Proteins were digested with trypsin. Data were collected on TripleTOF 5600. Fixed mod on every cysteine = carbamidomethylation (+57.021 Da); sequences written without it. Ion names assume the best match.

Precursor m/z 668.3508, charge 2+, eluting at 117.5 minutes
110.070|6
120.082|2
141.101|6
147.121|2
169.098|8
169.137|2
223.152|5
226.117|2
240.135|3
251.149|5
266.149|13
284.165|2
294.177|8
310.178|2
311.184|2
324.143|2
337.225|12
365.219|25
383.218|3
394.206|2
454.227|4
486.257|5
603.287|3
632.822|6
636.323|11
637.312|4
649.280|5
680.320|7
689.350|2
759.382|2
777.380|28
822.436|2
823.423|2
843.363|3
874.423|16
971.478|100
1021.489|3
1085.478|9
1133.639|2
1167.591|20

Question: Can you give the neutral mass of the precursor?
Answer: The calculation (m/z − 1.00728) × 2 returns 1334.687 Da.

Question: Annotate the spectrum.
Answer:
310.178 → y2 +YK
454.227 → y4 +GS
680.320 → y6 +PE
777.380 → y7 +P
874.423 → y8 +P
971.478 → y9 +P
1167.591 → y11 +PV
632.822 → y12++ +P
169.098 → b2 +AP
266.149 → b3 +P
365.219 → b4 +V
759.382 → y7-H2O
141.101 → a2
294.177 → internal PPV

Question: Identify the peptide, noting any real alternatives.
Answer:
1. APPVPPPPEGSYK (near certain, 99%)

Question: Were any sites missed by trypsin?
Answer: Zero missed sites.

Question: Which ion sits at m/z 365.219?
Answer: The peak at m/z 365.219 is assigned to b4, which represents the first 4 residues (APPV), charge 1+.